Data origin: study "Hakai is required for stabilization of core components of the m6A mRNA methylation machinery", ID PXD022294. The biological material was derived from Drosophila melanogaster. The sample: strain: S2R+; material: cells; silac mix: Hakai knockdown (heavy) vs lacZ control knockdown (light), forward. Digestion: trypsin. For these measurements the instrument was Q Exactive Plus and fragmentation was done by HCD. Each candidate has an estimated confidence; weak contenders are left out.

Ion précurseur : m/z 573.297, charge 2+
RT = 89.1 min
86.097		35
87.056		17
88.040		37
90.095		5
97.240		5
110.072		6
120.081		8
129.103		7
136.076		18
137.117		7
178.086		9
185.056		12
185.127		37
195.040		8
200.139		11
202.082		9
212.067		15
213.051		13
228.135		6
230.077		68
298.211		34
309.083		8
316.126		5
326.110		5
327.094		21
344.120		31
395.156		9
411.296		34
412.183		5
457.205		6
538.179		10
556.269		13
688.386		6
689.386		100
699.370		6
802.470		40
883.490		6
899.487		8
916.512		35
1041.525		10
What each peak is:
ion	m/z
L/I immonium	86.097
N immonium	87.056
a1	88.040
Y immonium	136.076
y1	185.127
internal-NL-CO	200.139
a2	202.082
b2-H2O	212.067
b2-NH3	213.051
internal-NL	228.135
b2	230.077
y2	298.211
a3	316.126
b3-H2O	326.110
b3-NH3	327.094
b3	344.120
y3	411.296
b4	457.205
y5	689.386
y6	802.470
y7-NH3	899.487
y7	916.512
Sequences that fit:
* DNNLDYIIR(+10) 0.99
Chemical formula: C43[13C]6H78N10[15N]4O17
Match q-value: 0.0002
Source protein: protein-serine/threonine phosphatase (PpD3, Q9VH81)
Position in protein: 439-447
Taxon: Drosophila melanogaster
Observed mass: 1144.579 Da
Residues whose order the peaks leave open: D1-N2, D5-Y6